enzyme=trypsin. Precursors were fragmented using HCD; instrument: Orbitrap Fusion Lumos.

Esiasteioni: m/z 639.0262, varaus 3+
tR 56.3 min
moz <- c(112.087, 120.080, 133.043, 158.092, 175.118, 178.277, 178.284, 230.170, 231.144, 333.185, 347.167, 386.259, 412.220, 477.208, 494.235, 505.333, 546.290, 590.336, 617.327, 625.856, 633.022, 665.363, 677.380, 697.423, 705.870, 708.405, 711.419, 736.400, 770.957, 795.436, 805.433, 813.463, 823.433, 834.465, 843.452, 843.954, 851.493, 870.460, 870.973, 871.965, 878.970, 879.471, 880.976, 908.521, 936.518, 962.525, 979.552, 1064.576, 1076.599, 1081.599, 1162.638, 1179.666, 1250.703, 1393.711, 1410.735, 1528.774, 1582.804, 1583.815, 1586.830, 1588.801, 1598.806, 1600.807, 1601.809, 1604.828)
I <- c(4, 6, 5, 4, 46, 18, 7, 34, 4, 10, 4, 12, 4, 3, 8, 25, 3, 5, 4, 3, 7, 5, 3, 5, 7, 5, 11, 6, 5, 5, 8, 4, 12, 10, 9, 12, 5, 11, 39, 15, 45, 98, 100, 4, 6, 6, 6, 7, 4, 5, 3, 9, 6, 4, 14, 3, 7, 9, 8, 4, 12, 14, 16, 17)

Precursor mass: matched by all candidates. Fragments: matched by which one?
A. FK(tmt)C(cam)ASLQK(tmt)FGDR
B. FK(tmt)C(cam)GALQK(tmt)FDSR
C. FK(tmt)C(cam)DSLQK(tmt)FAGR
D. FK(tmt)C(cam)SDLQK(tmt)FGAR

A, namely FK(tmt)C(cam)ASLQK(tmt)FGDR.

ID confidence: 99%
Identified fragments: 175.118 y1, 870.973 b11++, 230.170 cleaved tag, 505.333 b2, 1410.735 y10, 823.433 b5, 711.419 b8++, 834.465 y5-NH3, 333.185 b3++, 1179.666 y8, 494.235 y4, 705.870 y10++, 1064.576 b7, 633.022 precursor-H2O+++, 736.400 b4, 1250.703 y9, 120.080 imm. F, 936.518 b6, 962.525 y6-NH3, 979.552 y6, 708.405 a4, 851.493 y5, 133.043 imm. C(cam), 665.363 b3, 795.436 a5, 590.336 y8++, 347.167 y3, 1393.711 y10-NH3, 813.463 b10++, 908.521 a6, 158.092 y1-NH3, 112.087 imm. R-NH3, 412.220 b5++, 1162.638 y8-NH3, 625.856 y9++, 477.208 y4-NH3, 677.380 int(K(tmt)FGD)